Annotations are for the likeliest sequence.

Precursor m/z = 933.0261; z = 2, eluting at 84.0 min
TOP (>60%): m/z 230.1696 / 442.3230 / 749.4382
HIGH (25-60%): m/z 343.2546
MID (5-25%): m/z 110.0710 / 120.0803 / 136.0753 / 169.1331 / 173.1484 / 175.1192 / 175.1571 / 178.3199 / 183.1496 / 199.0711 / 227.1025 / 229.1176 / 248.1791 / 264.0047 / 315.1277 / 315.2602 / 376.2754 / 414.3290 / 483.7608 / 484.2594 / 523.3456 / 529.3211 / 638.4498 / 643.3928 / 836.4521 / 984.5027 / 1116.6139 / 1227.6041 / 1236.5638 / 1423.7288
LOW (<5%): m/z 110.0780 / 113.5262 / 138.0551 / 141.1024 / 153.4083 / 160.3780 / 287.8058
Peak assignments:
* 376.2754 = y1 +K(tmt)
* 523.3456 = y2 +F
* 749.4382 = y4 +PE
* 1227.6041 = y8
* 1423.7288 = y10 +PV
* 343.2546 = b1 +(tmt)-L
* 442.3230 = b2 +V
* 638.4498 = b4 +PV
* 1116.6139 = b8
* 315.2602 = a1
* 414.3290 = a2
* 227.1025 = internal PE
* 120.0803 = F immonium
* 230.1696 = whole tag
Candidate: (tmt)-LVPVSFEDPEFK(tmt)
Assignment confidence: 99%
PTMs: a TMT 6/10/11-plex tag on the N-terminus and a TMT 6/10/11-plex tag on K12; Chemical formula: C83[13C]8H139N15[15N]2O24; Monoisotopic mass: 1864.0388 Da; Precursor mass error: -0.6 ppm; Explained intensity: 68%; Source protein: Isoform ATE1-2 of Arginyl-tRNA--protein transferase 1 (ATE1, O95260-2); Location: 274-285; Taxon: Homo sapiens; Precursor neutral mass: 1864.038 Da

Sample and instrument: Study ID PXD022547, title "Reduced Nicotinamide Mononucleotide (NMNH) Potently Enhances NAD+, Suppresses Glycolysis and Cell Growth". The sample analysed here came from Homo sapiens. Sample details: material: cultured cells. The sample was digested using trypsin. Instrument: Orbitrap Fusion Lumos, HCD.